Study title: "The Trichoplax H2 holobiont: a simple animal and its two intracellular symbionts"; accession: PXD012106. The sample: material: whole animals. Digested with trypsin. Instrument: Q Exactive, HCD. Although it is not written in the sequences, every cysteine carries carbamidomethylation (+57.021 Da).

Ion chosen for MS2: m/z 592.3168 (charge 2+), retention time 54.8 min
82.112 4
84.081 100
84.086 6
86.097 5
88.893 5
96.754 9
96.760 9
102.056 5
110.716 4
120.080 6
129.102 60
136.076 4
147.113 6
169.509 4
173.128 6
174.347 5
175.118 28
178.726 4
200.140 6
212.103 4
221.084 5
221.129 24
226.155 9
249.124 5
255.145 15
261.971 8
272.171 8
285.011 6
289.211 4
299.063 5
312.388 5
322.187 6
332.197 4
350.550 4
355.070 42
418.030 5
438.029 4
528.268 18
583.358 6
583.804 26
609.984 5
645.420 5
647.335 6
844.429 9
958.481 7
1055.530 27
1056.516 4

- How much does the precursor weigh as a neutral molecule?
  Take the m/z, subtract 1.00728, multiply what remains by 2, and you get 1182.619 Da.

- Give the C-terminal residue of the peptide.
  The residue is arginine (R).

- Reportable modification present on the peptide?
  No.

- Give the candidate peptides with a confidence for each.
  KPNCTPTIPR
Confidence: firm

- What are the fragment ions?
  175.118 (y1); 272.171 (y2); 583.358 (y5); 844.429 (y7); 958.481 (y8); 1055.530 (y9); 528.268 (y9++); 226.155 (b2); 255.145 (y2-NH3); 322.187 (b3-H2O); 583.804 (precursor-NH3++); 84.081 (Imm-K-NH3); 86.097 (Imm-L/I)

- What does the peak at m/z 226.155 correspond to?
  Identity of m/z 226.155: b2 - the first 2 residues (KP), charge 1+.

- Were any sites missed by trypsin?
  Count: 0.

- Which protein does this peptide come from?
  VWFC domain-containing protein (TRIADDRAFT_64394, B3SCG0, Trichoplax adhaerens), residues 1840 to 1849.

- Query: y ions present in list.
  y1, y2, y5, y7, y8 and y9.